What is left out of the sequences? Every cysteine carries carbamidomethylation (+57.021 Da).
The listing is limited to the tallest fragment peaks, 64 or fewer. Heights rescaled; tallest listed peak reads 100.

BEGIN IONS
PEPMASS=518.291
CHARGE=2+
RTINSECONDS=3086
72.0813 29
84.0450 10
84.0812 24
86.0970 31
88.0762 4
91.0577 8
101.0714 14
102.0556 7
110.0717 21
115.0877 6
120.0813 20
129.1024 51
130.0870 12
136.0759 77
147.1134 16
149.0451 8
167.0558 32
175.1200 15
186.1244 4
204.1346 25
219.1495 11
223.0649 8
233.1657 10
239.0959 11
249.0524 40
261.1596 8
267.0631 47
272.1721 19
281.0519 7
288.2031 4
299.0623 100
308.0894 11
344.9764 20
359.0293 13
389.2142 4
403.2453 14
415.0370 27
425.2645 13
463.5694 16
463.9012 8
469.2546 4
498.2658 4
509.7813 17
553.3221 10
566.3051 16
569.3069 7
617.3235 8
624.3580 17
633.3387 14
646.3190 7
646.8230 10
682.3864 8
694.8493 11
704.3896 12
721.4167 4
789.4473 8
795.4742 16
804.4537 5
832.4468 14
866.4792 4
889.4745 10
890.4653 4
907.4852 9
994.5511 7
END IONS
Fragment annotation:
147.1134 → y(1) +K
204.1346 → y(2) +G
389.2142 → y(4) +GQ
633.3387 → y(6) +PF
789.4473 → y(7) +R
403.2453 → b(3) +VFR
704.3896 → b(6) +PFG
832.4468 → b(7) +Q
889.4745 → b(8) +G
129.1024 → y(1)-H2O
130.0870 → y(1)-NH3
186.1244 → y(2)-H2O
219.1495 → a(2)
804.4537 → a(7)
509.7813 → precursor-NH3(2+)
72.0813 → immonium V
84.0450 → immonium Q-NH3
84.0812 → immonium K-NH3
101.0714 → immonium Q
120.0813 → immonium F
Rank 1: VFRPFGQGK
Confidence in the match: 99%
Modified residues: none; Calculated mass: 1034.5661 Da; Matched intensity: 30%; Precursor neutral mass: 1034.567 Da

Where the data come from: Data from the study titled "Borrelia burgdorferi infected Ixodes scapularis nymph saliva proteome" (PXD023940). The sample: organism: Ixodes scapularis; material: saliva. The protease here was trypsin. Note that the instrument was Q Exactive.